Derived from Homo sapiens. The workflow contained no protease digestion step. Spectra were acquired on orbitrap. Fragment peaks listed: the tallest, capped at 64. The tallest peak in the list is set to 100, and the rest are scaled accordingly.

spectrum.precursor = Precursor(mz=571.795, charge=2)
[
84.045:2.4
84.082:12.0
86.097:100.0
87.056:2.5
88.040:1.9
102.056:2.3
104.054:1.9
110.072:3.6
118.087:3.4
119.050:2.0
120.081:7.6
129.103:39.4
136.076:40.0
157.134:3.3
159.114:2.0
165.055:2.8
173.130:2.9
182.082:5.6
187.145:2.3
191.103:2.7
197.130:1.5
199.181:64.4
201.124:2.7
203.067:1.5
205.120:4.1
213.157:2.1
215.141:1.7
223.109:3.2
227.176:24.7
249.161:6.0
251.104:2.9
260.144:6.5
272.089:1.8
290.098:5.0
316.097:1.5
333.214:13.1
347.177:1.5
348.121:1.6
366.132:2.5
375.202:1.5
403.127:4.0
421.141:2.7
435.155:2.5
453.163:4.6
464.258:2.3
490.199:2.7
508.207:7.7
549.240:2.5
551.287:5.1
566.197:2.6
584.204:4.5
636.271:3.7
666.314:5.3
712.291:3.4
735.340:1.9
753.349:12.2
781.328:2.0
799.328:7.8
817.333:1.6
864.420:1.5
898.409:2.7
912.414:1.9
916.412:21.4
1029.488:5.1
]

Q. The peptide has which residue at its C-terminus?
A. Valine, V.

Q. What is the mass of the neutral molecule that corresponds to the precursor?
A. Result 1141.575 Da; calc: (m/z − 1.00728) × 2.

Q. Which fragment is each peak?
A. 86.097 L/I immonium | 199.181 a2 | 136.076 Y immonium | 227.176 b2 | 916.412 y8 | 333.214 y3 | 753.349 y7 | 84.082 K-NH3 immonium | 260.144 MK internal | 666.314 y6 | 551.287 y5 | 1029.488 y9 | 290.098 SDS internal | 453.163 YSDS internal | 205.120 y2 | 118.087 y1 | 223.109 YS-CO internal | 251.104 YS internal | 421.141 SDSM internal | 898.409 y8-H2O | 366.132 YSD internal | 464.258 y4 | 735.340 y7-H2O | 104.054 M immonium | 88.040 D immonium | 272.089 SDS-H2O internal | 348.121 YSD-H2O internal | 203.067 SD internal | 347.177 SMK internal

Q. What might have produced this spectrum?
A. ILYSDSMKSV 99%

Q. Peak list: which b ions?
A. b2.